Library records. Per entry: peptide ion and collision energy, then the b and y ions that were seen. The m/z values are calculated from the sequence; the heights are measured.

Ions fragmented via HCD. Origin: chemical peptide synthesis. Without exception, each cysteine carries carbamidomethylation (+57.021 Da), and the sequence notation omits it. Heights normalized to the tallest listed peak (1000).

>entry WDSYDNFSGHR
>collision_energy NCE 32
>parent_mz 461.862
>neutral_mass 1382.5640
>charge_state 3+
# m/z,rel. int.,label
456.23,1000,y4
369.20,510,y3
175.12,320,y1
603.30,270,y5
832.37,240,y7
717.34,200,y6
228.62,90,y4++
312.18,80,y2
302.11,60,b2
302.15,60,y5++
389.15,60,b3
185.10,50,y3++
416.69,50,y7++
498.22,50,y8++
541.74,40,y9++
995.43,40,y8
359.17,30,y6++
599.25,30,y10++
667.24,30,b5
156.59,20,y2++
781.28,10,b6
//

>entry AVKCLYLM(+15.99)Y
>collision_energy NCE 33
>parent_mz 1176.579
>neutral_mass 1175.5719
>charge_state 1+
# m/z,rel. int.,label
459.24,1000,b4
572.32,830,b5
735.39,780,b6
848.47,670,b7
329.12,420,y2
442.20,240,y3
1006.47,230,y7
299.21,190,b3
718.35,170,y5
995.51,150,b8
605.26,110,y4
//

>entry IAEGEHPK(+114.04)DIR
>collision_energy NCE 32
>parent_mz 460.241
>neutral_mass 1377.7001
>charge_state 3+
# m/z,rel. int.,label
288.20,1000,y2
742.42,560,y5
633.32,450,y10++
597.80,200,y9++
440.24,190,y6++
533.28,170,y8++
185.13,130,b2
175.12,80,y1
371.71,70,y5++
879.48,60,y6
403.23,30,y3
645.37,30,y4
1065.54,30,y8
504.76,20,y7++
//

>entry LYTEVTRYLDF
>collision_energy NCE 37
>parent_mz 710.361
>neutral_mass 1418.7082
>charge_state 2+
# m/z,rel. int.,label
1143.57,1000,y9
913.48,580,y7
814.41,500,y6
277.15,480,b2
1042.52,400,y8
166.09,340,y1
281.11,290,y2
863.46,270,b7
713.36,150,y5
1306.63,140,y10
378.20,110,b3
1026.53,90,b8
1254.64,70,b10
507.24,30,b4
1139.61,30,b9
557.26,20,y4
//